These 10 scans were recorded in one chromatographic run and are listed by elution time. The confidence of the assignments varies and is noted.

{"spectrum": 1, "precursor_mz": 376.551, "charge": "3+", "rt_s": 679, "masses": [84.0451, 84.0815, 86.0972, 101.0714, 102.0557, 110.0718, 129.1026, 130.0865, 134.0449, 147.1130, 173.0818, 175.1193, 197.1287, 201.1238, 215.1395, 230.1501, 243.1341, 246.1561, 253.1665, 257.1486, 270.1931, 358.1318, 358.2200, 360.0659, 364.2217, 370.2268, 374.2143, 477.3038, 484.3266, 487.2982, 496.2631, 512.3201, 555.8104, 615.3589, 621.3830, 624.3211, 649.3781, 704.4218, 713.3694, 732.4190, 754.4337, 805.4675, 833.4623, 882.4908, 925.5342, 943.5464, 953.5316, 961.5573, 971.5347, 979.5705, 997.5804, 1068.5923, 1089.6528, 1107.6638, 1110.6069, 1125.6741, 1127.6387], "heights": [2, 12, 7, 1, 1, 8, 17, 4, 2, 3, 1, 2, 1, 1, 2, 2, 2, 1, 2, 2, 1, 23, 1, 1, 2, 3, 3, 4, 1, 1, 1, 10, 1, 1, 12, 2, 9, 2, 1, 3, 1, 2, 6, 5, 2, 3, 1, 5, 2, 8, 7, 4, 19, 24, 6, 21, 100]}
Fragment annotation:
mz,ion
84.0451,imm(E-H2O)
86.0972,imm(L/I)
101.0714,imm(Q)
102.0557,imm(E)
175.1193,y1
246.1561,y2
257.1486,b4(2+)
374.2143,y3
487.2982,y4
496.2631,b4-NH3
615.3589,y5
624.3211,b5-NH3
754.4337,b6
882.4908,b7
925.5342,a8
953.5316,b8
971.5347,y8
1127.6387,precursor
Best candidate: RRAEQIQAR (90%)
Formula: C45H82N20O14
Monoisotopic mass: 1126.6319 Da
Species: Homo sapiens

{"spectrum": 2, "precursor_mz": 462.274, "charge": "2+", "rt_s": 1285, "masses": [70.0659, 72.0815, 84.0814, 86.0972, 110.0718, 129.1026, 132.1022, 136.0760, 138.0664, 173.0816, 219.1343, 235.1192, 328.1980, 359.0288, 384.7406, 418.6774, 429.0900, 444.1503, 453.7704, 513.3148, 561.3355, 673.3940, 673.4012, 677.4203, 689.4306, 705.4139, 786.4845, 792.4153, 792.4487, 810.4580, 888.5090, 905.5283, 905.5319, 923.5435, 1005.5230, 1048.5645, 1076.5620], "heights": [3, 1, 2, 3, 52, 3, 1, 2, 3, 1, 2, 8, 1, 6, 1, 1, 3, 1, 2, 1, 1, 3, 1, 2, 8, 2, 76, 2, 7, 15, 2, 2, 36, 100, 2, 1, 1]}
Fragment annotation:
mz,ion
70.0659,imm(P)
72.0815,imm(V)
84.0814,imm(K-NH3)
86.0972,imm(L/I)
110.0718,imm(H)
132.1022,y1
219.1343,y2
235.1192,b2
384.7406,y7-H2O(2+)
561.3355,y5
677.4203,a6
689.4306,y6
705.4139,b6
786.4845,y7
792.4487,b7
923.5435,precursor
Best candidate: HPKRSVSL (80%); HPKRTATL (15%); HPKATRTL (5%)

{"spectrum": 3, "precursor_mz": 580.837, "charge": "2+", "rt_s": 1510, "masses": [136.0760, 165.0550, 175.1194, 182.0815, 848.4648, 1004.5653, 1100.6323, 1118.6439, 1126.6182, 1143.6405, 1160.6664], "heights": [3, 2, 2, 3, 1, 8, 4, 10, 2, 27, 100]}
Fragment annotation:
mz,ion
175.1194,y1
848.4648,y7
1004.5653,y8
1160.6664,precursor
Best candidate: RRFVEQVAR (90%)
Formula: C50H85N19O13
Monoisotopic mass: 1159.6574 Da
Species: Homo sapiens

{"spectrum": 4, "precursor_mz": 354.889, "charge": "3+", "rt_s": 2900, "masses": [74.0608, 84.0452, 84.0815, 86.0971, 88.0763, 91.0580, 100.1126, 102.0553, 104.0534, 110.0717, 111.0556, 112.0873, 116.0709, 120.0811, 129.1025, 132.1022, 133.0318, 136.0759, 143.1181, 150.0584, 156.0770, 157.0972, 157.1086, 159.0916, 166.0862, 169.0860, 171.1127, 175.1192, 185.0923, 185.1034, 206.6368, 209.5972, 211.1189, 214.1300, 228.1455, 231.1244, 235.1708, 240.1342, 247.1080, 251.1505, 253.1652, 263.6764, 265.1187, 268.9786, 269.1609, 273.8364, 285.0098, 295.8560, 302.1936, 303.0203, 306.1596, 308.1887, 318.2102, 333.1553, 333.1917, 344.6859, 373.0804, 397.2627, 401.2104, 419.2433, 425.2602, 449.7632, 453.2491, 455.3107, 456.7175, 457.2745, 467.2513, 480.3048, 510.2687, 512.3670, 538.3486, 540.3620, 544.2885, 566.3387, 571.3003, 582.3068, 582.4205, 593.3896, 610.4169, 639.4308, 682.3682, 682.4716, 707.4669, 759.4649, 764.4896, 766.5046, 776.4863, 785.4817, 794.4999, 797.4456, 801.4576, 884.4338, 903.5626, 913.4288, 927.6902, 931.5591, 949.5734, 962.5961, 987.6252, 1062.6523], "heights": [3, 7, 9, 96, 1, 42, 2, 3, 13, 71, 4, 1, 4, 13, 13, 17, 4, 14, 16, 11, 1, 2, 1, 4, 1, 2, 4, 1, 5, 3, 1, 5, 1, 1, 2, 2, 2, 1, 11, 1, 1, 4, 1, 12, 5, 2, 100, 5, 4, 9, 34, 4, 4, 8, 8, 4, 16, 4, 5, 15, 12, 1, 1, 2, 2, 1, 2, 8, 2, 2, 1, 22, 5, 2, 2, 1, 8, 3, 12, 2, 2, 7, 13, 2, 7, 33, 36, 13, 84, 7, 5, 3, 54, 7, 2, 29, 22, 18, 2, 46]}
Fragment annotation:
mz,ion
86.0971,imm(L/I)
110.0717,imm(H)
112.0873,imm(R-NH3)
132.1022,y1
157.1086,b2(2+)
251.1505,y2-H2O
269.1609,y2
453.2491,y4
457.2745,b8-H2O(2+)
480.3048,b4-NH3
582.4205,a5
593.3896,b5-NH3
610.4169,b5
707.4669,b6
766.5046,a7
776.4863,b7-H2O
794.4999,b7
903.5626,a8
931.5591,b8
1062.6523,precursor
Best candidate: RRAIIPSHL (99%)
Formula: C47H83N17O11
Monoisotopic mass: 1061.6458 Da
Species: Homo sapiens

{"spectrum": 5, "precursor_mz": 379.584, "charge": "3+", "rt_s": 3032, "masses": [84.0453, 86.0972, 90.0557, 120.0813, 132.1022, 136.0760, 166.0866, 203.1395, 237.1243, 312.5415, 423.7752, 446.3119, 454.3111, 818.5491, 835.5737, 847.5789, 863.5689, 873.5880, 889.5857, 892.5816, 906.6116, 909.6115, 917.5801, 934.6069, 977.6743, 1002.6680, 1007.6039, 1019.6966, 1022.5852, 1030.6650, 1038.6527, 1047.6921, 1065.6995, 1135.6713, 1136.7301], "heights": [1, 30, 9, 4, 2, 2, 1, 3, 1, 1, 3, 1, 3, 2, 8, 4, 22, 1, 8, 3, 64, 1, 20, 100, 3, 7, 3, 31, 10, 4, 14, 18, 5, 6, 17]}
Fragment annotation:
mz,ion
86.0972,imm(L/I)
90.0557,y1
203.1395,y2
423.7752,b7-NH3(2+)
835.5737,a7
863.5689,b7
906.6116,a8
917.5801,b8-NH3
934.6069,b8
1019.6966,a9
1030.6650,b9-NH3
1047.6921,b9
Best candidate: RRLRPLAALA (90%)
Formula: C50H93N19O11
Monoisotopic mass: 1135.7302 Da
Species: Homo sapiens

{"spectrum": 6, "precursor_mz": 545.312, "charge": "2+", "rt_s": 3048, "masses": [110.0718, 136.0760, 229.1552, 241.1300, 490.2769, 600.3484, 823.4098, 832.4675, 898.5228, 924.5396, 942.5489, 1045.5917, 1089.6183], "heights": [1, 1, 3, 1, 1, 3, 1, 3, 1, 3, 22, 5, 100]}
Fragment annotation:
mz,ion
241.1300,b2-NH3
490.2769,y4
600.3484,b6
832.4675,y8
924.5396,b9
1089.6183,precursor
Best candidate: TRATGIPARF (90%)
Formula: C48H80N16O13
Monoisotopic mass: 1088.6091 Da

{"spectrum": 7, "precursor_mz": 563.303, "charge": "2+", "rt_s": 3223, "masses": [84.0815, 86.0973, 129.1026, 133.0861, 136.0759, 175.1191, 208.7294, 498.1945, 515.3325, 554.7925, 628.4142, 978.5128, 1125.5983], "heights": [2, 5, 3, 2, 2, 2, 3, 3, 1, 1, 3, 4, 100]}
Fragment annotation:
mz,ion
86.0973,imm(L/I)
175.1191,y1
498.1945,b4
515.3325,y4
554.7925,precursor-NH3(2+)
628.4142,y5
1125.5983,precursor
Best candidate: [Gln->pyro-Glu]-QRDDILINR (90%)
Formula: C47H80N16O16
Monoisotopic mass: 1124.5938 Da
Species: Homo sapiens

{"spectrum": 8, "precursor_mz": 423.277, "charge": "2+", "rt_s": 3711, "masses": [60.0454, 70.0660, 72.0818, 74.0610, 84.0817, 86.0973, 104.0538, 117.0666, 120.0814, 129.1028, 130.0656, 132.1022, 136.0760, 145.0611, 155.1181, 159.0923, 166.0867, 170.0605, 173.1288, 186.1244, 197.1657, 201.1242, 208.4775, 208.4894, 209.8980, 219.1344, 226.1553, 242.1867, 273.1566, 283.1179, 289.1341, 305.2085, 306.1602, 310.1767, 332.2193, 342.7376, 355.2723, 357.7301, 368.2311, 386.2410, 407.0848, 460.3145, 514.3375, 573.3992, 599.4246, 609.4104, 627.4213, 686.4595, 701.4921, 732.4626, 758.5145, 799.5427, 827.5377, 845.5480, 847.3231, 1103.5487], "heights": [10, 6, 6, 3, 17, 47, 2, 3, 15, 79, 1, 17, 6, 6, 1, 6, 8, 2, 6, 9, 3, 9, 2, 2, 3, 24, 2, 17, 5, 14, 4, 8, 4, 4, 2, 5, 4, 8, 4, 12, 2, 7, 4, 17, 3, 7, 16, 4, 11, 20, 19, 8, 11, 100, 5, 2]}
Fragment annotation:
mz,ion
60.0454,a1
84.0817,imm(K-NH3)
86.0973,imm(L/I)
117.0666,a2
132.1022,y1
145.0611,b2
201.1242,y2-H2O
219.1344,y2
273.1566,b3
305.2085,b6-H2O(2+)
332.2193,y3
342.7376,y6-NH3(2+)
355.2723,int. LKL
357.7301,b7(2+)
368.2311,b4-H2O
386.2410,b4
460.3145,y4
514.3375,b5
573.3992,y5
599.4246,a6
609.4104,b6-H2O
627.4213,b6
701.4921,y6
758.5145,y7
845.5480,precursor
Best candidate: SGKLKLSL (99%)
Formula: C38H72N10O11
Monoisotopic mass: 844.5382 Da
Species: Homo sapiens

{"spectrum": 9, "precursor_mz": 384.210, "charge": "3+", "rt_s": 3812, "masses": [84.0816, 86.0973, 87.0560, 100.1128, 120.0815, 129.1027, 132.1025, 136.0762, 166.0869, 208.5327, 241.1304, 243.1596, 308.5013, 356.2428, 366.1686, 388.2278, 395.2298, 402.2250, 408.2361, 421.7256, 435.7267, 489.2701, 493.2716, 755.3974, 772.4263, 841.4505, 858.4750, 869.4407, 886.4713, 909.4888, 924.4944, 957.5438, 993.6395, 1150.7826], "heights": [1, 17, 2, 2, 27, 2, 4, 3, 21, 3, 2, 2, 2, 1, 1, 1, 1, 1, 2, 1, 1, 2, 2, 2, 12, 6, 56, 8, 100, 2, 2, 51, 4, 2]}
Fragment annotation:
mz,ion
86.0973,imm(L/I)
87.0560,imm(N)
120.0815,imm(F)
166.0869,y1
241.1304,b2-NH3
493.2716,b8(2+)
755.3974,b6-NH3
772.4263,b6
858.4750,a7
869.4407,b7-NH3
886.4713,b7
Best candidate: TRMRINNVF (90%)
Formula: C49H83N17O13S
Monoisotopic mass: 1149.6077 Da
Species: Homo sapiens

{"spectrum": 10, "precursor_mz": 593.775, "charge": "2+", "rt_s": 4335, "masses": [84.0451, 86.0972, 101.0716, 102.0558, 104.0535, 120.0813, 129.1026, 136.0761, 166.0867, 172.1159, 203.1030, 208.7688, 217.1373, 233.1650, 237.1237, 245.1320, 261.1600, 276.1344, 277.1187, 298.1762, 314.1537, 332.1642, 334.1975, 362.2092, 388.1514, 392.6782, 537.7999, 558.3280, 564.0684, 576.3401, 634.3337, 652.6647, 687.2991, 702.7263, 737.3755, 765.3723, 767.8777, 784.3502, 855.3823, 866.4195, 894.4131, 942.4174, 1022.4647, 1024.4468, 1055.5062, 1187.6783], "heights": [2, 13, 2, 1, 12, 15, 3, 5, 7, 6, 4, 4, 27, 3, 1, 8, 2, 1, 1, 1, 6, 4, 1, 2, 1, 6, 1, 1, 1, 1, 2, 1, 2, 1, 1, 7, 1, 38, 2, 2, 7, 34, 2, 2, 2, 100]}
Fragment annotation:
mz,ion
86.0972,imm(L/I)
104.0535,imm(M)
136.0761,imm(Y)
217.1373,a2
245.1320,b2
314.1537,b3-H2O
332.1642,b3
392.6782,y6(2+)
687.2991,y5
784.3502,y6
855.3823,y7
942.4174,y8
1055.5062,y9
Best candidate: MLSAPYMRSM (99%)
Formula: C50H83N13O14S3
Monoisotopic mass: 1185.5345 Da

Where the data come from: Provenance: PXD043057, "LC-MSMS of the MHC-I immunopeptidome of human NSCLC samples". Sample species: Homo sapiens. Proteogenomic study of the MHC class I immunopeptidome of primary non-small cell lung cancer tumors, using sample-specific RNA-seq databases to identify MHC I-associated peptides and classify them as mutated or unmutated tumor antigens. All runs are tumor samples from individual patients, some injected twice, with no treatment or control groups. Conditions of this sample: material: lung tumor tissue; clinical group: non-small cell lung carcinoma; extract: MHC class I immunoprecipitation (W6/32), eluted peptides. Proteolytic digestion was not part of the sample preparation. Analysis was carried out on orbitrap.